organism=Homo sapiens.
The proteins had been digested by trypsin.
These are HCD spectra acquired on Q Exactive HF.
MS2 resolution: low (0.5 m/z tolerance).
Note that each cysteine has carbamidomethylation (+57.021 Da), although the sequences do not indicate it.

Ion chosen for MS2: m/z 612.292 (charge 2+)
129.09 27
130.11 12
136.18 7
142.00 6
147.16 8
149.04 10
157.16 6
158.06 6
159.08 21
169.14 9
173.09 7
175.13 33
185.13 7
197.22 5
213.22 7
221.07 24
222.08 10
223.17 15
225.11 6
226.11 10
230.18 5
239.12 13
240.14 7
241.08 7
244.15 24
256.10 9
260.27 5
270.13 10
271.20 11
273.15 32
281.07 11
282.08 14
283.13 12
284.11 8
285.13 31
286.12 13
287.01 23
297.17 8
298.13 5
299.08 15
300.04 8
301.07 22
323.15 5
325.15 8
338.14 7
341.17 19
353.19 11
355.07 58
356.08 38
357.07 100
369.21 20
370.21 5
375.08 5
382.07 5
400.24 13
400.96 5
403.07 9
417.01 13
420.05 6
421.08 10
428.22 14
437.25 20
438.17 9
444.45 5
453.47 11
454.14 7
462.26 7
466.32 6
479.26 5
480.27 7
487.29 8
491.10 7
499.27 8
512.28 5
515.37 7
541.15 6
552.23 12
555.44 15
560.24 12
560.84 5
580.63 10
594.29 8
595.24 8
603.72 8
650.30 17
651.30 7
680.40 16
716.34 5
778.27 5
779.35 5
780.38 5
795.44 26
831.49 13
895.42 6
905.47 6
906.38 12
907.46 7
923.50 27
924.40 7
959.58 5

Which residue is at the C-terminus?
R (arginine).

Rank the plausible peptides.
NWQDKDVYR, probability 99%

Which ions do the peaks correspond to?
| m/z | ion |
|---|---|
| 175.13 | y1 |
| 273.15 | a2 |
| 923.50 | y7 |
| 795.44 | y6 |
| 301.07 | b2 |
| 159.08 | immonium W |
| 437.25 | y3 |
| 680.40 | y5 |
| 555.44 | y8(2+) |
| 552.23 | y4 |
| 338.14 | y2 |
| 136.18 | immonium Y |
| 462.26 | y7(2+) |
| 924.40 | y7 13C |
| 157.16 | y1-18 |
| 905.47 | y7-18 |

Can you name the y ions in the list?
y1, y2, y3, y4, y5, y6, y7 and y8.